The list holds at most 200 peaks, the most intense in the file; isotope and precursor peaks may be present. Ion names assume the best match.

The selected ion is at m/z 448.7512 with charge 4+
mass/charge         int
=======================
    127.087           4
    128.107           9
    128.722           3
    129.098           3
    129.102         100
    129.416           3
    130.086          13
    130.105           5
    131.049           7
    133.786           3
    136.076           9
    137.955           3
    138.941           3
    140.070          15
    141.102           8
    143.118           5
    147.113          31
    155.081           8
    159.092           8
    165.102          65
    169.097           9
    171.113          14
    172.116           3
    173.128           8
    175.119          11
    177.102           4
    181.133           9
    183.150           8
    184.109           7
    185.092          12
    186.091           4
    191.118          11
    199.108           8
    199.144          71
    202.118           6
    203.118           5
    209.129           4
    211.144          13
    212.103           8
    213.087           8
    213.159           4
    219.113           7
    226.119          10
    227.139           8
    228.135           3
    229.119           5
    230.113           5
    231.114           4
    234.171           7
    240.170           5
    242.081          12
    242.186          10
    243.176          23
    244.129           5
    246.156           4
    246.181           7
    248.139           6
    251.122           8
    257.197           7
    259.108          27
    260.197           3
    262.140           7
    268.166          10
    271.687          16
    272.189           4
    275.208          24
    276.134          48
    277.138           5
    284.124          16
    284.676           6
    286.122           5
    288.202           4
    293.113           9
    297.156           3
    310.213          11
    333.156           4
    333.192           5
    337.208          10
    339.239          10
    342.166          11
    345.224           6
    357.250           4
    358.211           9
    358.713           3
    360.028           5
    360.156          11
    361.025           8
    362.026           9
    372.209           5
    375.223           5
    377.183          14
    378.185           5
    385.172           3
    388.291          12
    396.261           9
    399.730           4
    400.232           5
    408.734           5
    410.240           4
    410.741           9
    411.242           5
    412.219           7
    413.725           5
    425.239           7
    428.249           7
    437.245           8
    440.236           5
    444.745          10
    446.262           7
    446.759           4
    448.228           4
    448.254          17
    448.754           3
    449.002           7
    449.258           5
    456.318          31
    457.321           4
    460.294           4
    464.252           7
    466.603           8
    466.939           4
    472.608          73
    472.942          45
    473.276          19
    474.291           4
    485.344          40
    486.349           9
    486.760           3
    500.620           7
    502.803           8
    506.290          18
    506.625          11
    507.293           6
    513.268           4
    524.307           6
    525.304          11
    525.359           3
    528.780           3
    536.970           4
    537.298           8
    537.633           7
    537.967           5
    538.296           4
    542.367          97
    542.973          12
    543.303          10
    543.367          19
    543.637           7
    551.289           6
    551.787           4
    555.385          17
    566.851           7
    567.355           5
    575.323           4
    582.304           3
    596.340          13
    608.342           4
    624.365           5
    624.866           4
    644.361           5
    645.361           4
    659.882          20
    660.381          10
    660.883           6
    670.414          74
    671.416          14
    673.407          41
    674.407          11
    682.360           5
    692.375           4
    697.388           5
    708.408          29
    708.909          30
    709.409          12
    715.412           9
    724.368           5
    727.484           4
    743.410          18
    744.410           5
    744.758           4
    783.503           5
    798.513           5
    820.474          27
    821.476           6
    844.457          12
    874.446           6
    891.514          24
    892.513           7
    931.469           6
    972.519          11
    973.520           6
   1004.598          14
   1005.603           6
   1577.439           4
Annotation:
m/z 147.113: y1+ +K
m/z 275.208: y2+ +K
m/z 388.291: y3+ +L
m/z 485.344: y4+ +P
m/z 243.176: y4++
m/z 542.367: y5+ +G
m/z 271.687: y5++
m/z 673.407: y6+ +M
m/z 337.208: y6++
m/z 820.474: y7+ +F
m/z 410.741: y7++
m/z 891.514: y8+ +A
m/z 446.262: y8++
m/z 1004.598: y9+ +L
m/z 502.803: y9++
m/z 566.851: y10++ +K
m/z 624.365: y11++ +D
m/z 659.882: y12++ +A
m/z 708.408: y13++ +P
m/z 472.608: y13+++
m/z 506.290: y14+++ +T
m/z 276.134: b2+ +FQ
m/z 377.183: b3+ +T
m/z 972.519: b9+
m/z 486.760: b9++
m/z 129.102: y1-H2O+
m/z 130.086: y1-NH3+
m/z 257.197: y2-H2O+
m/z 259.108: b2-NH3+
m/z 360.156: b3-NH3+
m/z 551.289: b10-H2O++
m/z 248.139: a2+
m/z 448.754: parent++++
m/z 127.087: internal GP-CO
m/z 141.102: internal PA-CO
m/z 155.081: internal GP
m/z 169.097: internal PA
m/z 171.113: internal TP-CO
m/z 183.150: internal PL-CO
m/z 191.118: internal AF-CO
m/z 199.108: internal TP
m/z 202.118: internal QT-CO
m/z 211.144: internal PL
m/z 212.103: internal QT-H2O
m/z 219.113: internal AF
m/z 230.113: internal QT
m/z 242.186: internal KL
m/z 244.129: internal DK
m/z 268.166: internal GPL
m/z 284.124: internal PAD
m/z 286.122: internal MGP
m/z 339.239: internal PLK
m/z 385.172: internal TPAD
m/z 396.261: internal GPLK
m/z 412.219: internal PADK
m/z 428.249: internal ADKL
m/z 460.294: internal KLAF
m/z 525.304: internal PADKL
m/z 596.340: internal PADKLA
m/z 130.105: y1-H2O+ iso1
m/z 172.116: internal TP-CO iso1
m/z 272.189: y5++ iso1
m/z 277.138: b2+ iso1
m/z 378.185: b3+ iso1
m/z 411.242: y7++ iso1
m/z 446.759: y8++ iso1
m/z 449.002: parent++++ iso1
m/z 472.942: y13+++ iso1
m/z 473.276: y13+++ iso2
m/z 486.349: y4+ iso1
m/z 506.625: y14+++ iso1
m/z 543.367: y5+ iso1
m/z 551.787: b10-H2O++ iso1
m/z 567.355: y10++ iso1
m/z 624.866: y11++ iso1
m/z 660.381: y12++ iso1
m/z 660.883: y12++ iso2
m/z 674.407: y6+ iso1
m/z 708.909: y13++ iso1
m/z 709.409: y13++ iso2
m/z 821.476: y7+ iso1
m/z 892.513: y8+ iso1
m/z 973.520: b9+ iso1
m/z 1005.603: y9+ iso1
Interpretation: FQTPADKLAFMGPLKK (prob. 99%)
Mods: none
Elemental formula: C84H134N20O21S
Intensity explained: 58%
Bonds covered: 14 of 15
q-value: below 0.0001

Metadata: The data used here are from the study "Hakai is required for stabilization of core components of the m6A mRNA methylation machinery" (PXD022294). The biological source of the sample is Drosophila melanogaster. Sample details: strain: S2R+; material: cells; genotype: control knockdown (lacZ dsRNA). Proteolysis: trypsin. The mass spectrometer used was Q Exactive Plus, with HCD as the fragmentation method.